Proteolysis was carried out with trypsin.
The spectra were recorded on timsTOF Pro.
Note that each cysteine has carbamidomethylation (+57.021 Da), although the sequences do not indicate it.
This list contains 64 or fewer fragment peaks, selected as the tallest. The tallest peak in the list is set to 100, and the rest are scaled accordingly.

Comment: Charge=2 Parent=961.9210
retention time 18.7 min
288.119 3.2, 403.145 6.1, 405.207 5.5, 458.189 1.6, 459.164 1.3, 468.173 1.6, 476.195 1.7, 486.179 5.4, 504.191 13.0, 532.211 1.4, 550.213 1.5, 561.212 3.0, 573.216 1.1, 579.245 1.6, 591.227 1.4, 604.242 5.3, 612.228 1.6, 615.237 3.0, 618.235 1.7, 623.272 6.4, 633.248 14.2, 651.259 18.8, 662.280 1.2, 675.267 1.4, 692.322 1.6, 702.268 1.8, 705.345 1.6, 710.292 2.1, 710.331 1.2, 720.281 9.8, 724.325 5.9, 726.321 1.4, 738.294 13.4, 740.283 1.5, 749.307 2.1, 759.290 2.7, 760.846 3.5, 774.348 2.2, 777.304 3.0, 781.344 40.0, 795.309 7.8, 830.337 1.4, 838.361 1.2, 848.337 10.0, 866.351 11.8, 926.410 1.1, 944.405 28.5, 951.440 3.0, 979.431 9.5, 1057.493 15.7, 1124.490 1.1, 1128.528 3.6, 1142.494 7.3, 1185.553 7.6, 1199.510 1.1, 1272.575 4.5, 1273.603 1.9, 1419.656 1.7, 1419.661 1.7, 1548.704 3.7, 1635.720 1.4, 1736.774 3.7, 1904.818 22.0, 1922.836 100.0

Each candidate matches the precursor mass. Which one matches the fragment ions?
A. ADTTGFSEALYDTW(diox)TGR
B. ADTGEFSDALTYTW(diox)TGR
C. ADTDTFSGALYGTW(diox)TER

Chosen: C (ADTDTFSGALYGTW(diox)TER). Matches among the b and y ions: 4 for A, 4 for B and 25 for C.

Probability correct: 0.90
Fragment matches: b3 = 288.12, b4 = 403.15, y3 = 405.21, a5 = 476.20, b5-H2O = 486.18, b5 = 504.19, internal TW(diox)TE = 550.21, y4 = 623.27, b6-H2O = 633.25, b6 = 651.26, a7 = 710.29, y12(2+) = 710.33, b7-H2O = 720.28, y5 = 724.33, b7 = 738.29, y13(2+) = 760.85, b8-H2O = 777.30, y6 = 781.34, b8 = 795.31, b9-H2O = 848.34, b9 = 866.35, y16(2+) = 926.41, y7 = 944.41, a10 = 951.44, b10 = 979.43, y8 = 1057.49, b11-H2O = 1124.49, y9 = 1128.53, b11 = 1142.49, y10 = 1185.55, b12 = 1199.51, y11 = 1272.58, y12 = 1419.66, y14 = 1635.72, y15 = 1736.77, parent = 1922.84